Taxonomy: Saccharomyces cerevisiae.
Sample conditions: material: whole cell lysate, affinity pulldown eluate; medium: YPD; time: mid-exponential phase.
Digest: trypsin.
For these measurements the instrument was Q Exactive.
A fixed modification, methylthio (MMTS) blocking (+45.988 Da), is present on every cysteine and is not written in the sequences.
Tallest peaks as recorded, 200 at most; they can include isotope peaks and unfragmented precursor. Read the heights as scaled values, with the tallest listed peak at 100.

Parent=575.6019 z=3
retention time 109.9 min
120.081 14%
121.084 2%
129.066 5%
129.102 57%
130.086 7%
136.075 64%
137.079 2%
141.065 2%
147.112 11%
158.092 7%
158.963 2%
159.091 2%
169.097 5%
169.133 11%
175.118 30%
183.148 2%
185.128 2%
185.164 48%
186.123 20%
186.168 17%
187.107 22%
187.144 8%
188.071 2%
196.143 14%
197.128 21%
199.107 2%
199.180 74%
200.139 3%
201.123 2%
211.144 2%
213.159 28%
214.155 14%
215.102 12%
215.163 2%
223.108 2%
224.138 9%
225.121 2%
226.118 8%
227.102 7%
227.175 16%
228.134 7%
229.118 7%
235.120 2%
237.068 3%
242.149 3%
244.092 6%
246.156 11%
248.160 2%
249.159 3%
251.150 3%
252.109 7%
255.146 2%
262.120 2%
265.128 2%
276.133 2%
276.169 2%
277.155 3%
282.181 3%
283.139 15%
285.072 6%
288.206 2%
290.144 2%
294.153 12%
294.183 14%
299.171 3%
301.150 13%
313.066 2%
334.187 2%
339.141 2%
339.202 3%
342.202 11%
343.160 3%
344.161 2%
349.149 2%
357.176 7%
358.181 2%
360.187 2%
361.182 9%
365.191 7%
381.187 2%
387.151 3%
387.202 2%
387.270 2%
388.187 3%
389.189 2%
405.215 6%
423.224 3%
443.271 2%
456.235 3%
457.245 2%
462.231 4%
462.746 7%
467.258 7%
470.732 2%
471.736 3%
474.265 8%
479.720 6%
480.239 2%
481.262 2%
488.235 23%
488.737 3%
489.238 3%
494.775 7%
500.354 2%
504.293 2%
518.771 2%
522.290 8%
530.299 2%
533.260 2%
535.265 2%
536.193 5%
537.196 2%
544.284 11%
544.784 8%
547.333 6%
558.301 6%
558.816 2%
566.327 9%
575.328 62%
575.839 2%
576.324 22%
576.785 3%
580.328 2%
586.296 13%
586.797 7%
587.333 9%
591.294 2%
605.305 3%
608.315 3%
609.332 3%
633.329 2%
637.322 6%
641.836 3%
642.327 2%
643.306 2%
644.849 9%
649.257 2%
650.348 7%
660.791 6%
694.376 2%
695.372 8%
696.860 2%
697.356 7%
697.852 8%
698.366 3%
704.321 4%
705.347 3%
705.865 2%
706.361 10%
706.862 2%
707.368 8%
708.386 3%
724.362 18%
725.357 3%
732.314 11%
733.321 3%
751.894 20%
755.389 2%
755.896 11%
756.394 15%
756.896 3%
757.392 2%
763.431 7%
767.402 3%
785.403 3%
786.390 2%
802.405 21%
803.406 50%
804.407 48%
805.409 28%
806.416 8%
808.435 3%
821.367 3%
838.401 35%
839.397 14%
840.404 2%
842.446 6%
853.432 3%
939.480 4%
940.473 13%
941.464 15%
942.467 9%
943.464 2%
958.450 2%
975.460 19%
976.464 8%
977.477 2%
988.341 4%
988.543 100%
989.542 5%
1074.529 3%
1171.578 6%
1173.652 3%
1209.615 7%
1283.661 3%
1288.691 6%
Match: QLYCPVHNSYLADR
Est. probability: 99%
Next best: none in contention
PTMs: only the fixed ones | Monoisotopic mass: 1723.7810 Da | Error: +1.6 ppm | Explained intensity: 21% | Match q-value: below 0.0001 | Taxon: Saccharomyces cerevisiae
Assigned peaks: 136.075 [Imm-Y], 838.401 [y7], 175.118 [y1], 488.235 [y8(2+)], 975.460 [y8], 724.362 [y6], 214.155 [a2], 586.296 [y10(2+)], 732.314 [b6-H2O], 224.138 [b2-H2O], 361.182 [y3], 474.265 [y4], 976.464 [y8 13C], 586.797 [y10(2+) 13C], 158.092 [y1-NH3], 1171.578 [y10], 405.215 [b3], 637.322 [y5], 660.791 [y11(2+)], 479.720 [y8-NH3(2+)], 536.193 [b4-H2O], 242.149 [b2], 388.187 [b3-NH3], 821.367 [y7-NH3], 489.238 [y8(2+) 13C2], 1074.529 [y9], 733.321 [b6-H2O 13C], 488.737 [y8(2+) 13C], 457.245 [y4-NH3], 537.196 [b4-H2O 13C], 387.202 [b3-H2O], 339.141 [int. HNS], 334.187 [int. PVH], 225.121 [b2-NH3], 290.144 [y2], 137.079 [Imm-Y 13C], 389.189 [b3-NH3 13C]